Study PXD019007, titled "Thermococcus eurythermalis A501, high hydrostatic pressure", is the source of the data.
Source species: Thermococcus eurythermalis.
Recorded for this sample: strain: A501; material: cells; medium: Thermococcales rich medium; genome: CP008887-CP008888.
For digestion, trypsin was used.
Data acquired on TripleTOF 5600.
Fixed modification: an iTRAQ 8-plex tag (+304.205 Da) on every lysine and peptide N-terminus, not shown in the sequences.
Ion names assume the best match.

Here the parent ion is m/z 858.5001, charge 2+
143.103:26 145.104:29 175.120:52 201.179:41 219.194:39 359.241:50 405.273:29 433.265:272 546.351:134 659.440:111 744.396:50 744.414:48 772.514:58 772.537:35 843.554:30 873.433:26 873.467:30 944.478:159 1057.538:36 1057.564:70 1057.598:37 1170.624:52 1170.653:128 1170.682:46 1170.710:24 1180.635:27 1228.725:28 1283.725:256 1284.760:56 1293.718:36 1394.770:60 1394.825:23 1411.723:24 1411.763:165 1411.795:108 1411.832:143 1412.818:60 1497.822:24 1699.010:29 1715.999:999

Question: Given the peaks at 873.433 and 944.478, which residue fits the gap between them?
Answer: Between the peaks lies a gap of 71.045, matching alanine (A), for which the residue mass is 71.037.

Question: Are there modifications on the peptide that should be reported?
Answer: Nope.

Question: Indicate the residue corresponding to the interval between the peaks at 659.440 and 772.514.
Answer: The observed gap, 113.074, agrees with the residue mass of leucine or isoleucine (L/I), 113.084.

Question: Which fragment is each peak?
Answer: y1 at 175.120 | y3 at 359.241 | y7 at 744.396 | y8 at 873.433 | y9 at 944.478 | y10 at 1057.564 | y11 at 1170.653 | y12 at 1283.725 | b1 at 433.265 | b2 at 546.351 | b3 at 659.440 | b4 at 772.514 | b5 at 843.554 | b9 at 1228.725 | b11-NH3 at 1411.763 | a1 at 405.273 | parent at 1715.999

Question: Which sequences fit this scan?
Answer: QILIAEGQAEAIR, probability 99%